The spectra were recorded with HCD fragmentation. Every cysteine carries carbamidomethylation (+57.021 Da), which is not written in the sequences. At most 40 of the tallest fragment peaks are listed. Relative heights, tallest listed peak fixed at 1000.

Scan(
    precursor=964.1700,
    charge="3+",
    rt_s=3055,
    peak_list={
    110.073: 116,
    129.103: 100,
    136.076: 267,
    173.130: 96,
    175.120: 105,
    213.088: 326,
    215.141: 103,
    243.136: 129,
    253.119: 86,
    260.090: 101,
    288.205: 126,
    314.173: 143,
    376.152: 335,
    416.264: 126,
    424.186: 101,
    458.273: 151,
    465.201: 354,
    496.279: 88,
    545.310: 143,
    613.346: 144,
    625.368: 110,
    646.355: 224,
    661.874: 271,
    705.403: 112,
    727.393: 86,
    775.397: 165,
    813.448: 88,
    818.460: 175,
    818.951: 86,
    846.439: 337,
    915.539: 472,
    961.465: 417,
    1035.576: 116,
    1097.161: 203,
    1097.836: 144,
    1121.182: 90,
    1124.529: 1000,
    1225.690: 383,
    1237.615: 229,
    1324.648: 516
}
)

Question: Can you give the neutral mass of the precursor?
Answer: 2889.488 Da = 3 × (m/z − 1.00728).

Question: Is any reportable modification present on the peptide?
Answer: Yes. To be listed: deamidation on Q2.

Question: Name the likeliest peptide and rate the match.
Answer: EQ(+0.98)LRAARTLAGGPMISIYDAETEQLR
Conf.: 0.98

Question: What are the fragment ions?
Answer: imm. Y (136.08) | y1 (175.12) | internal TL (215.14) | internal Q(+0.98)L (243.14) | y2 (288.21) | y3 (416.26) | y4 (545.31) | b12^2 (613.35) | y5 (646.36) | b13^2 (661.87) | b14^2 (727.39) | y6 (775.40) | y7 (846.44) | y8 (961.47) | y9 (1124.53) | y10 (1237.62) | y11 (1324.65)